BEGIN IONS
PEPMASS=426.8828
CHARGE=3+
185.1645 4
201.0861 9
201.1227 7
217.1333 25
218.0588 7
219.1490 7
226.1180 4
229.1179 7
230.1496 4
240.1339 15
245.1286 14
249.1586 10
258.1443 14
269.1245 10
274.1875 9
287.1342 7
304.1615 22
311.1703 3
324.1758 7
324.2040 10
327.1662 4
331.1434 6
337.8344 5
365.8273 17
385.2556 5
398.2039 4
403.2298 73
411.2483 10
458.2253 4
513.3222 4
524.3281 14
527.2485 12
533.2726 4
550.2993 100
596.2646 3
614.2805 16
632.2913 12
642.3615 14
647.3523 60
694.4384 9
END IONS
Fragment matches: y2 304.1615 | y3 403.2298 | y4 550.2993 | y5 647.3523 | y5 2+ 324.1758 | b2 258.1443 | b4 458.2253 | b6 632.2913 | y2-NH3 287.1342 | y4-NH3 533.2726 | b2-H2O 240.1339 | b3-H2O 311.1703 | b5-H2O 527.2485 | b6-H2O 614.2805 | a2 230.1496 | int. EA 201.0861 | int. VE-CO 201.1227 | int. PF-CO 217.1333 | int. VE 229.1179 | int. PF 245.1286
Candidates:
  KEAESSPFVER	99%
Mods: none
Formula: C55H87N15O20
Share of listed intensity explained: 73%
Bonds covered: 6 of 10
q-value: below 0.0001
Protein: Endoplasmin (HSP90B1, P14625)
Taxon: Homo sapiens
Observed mass: 1277.627 Da

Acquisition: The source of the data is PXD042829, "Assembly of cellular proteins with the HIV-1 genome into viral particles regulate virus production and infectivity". Biological source: Homo sapiens. Digestion enzyme: trypsin. Note that the instrument was Q Exactive. Note that fragments of known charge are reported as if singly charged.